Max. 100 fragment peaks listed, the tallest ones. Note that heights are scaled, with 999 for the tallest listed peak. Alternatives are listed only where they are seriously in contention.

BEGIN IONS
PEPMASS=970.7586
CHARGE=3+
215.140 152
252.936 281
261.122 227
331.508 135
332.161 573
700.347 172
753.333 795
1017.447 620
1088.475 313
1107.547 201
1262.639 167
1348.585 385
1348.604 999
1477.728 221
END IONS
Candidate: TDLQELMDMDLEGAPYAYTPFC(+57.02)SSR
Estimated confidence: 0.60
Observed mass: 2909.254 Da
Ion assignments: y6 at 753.33, y8 at 1017.45, y9 at 1088.48, y11 at 1348.60, b6 at 700.35, y3-NH3 at 332.16, internal PY at 261.12

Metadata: Origin (species): Nematostella vectensis. The peptides come from proteins digested with trypsin. Acquisition instrument: Q Exactive. Peaks come from MaxQuant's processed lists, in which most multiply charged fragments are given as 1+.